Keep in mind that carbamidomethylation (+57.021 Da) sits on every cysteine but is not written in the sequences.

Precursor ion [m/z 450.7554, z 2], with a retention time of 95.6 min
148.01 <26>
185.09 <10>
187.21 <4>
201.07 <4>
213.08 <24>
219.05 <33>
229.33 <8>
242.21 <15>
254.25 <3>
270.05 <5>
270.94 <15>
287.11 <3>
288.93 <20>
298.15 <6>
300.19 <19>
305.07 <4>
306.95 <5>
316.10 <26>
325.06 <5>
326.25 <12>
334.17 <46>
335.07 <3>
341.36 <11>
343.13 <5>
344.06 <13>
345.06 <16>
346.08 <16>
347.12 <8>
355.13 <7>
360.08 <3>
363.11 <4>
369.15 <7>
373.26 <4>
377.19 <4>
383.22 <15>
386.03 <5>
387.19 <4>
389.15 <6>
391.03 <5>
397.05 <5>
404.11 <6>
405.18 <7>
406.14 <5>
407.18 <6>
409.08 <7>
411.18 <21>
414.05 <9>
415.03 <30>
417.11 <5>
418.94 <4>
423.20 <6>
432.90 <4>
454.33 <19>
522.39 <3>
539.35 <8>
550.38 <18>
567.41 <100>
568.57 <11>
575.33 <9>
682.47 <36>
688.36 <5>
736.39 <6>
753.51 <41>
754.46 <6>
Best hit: LVLQIDAE, almost certain
Molecular formula: C40H69N9O14 | Monoisotopic mass: 899.4964 Da | Residues the ladder does not order: L1-V2
Fragment annotation: 148.01: y1, 185.09: a2, 201.07: y2-H2O, 213.08: b2, 219.05: y2, 316.10: y3-H2O, 326.25: b3, 334.17: y3, 454.33: b4, 550.38: b5-NH3, 567.41: b5, 568.57: b5+i, 575.33: y5, 682.47: b6, 688.36: y6, 736.39: b7-NH3, 753.51: b7, 754.46: b7+i

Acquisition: This sample is of Schizosaccharomyces pombe OY26 origin. The study compares proteases alternative to trypsin (elastase, AspN, GluC, chymotrypsin, proteinase K), alone or in sequential digestion with trypsin, for protein identification and sequence coverage in fission yeast whole cell lysates. The runs deposited here are replicate digests of one lysate with AspN or GluC. Experimental condition: strain: oy26; material: whole cell lysate; extract: in-gel digest with GluC. Proteins were subjected to digestion with Glu-C. Setup: LTQ Orbitrap Elite, CID. Low-resolution MS/MS; allow 0.5 m/z on fragment masses.